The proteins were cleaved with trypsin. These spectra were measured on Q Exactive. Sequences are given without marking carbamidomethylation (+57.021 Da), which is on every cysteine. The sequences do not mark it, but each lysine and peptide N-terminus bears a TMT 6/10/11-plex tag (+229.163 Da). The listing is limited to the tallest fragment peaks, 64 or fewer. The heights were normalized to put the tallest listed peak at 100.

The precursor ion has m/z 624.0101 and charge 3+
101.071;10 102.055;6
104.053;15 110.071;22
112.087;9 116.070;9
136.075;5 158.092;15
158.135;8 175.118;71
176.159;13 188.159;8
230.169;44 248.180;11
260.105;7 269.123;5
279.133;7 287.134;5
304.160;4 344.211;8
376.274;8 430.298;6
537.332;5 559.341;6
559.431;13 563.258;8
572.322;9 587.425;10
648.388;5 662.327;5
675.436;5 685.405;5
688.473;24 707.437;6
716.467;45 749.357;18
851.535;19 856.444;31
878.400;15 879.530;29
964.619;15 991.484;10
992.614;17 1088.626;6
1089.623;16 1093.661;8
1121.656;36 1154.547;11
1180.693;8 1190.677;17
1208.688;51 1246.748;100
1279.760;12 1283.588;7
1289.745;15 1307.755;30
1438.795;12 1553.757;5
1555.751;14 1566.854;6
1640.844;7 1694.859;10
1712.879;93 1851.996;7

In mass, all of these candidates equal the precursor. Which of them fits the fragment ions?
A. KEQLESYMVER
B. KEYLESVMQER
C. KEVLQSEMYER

B fits best. Match counts for b and y ions: 7 for A, 18 for B and 7 for C.

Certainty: 99%
Explained peaks:
101.071 → immonium Q
102.055 → immonium E
104.053 → immonium M
112.087 → immonium R-NH3
136.075 → immonium Y
158.092 → y1-NH3
175.118 → y1
230.169 → whole tag
260.105 → MQ internal
287.134 → y2-NH3
304.160 → y2
559.431 → a1
563.258 → y4
587.425 → b1
662.327 → y5
688.473 → a2
716.467 → b2
749.357 → y6
851.535 → a3
878.400 → y7
879.530 → b3
964.619 → a4
991.484 → y8
992.614 → b4
1093.661 → a5
1121.656 → b5
1154.547 → y9
1180.693 → a6
1190.677 → b6-H2O
1208.688 → b6
1279.760 → a7
1283.588 → y10
1289.745 → b7-H2O
1307.755 → b7
1438.795 → b8
1566.854 → b9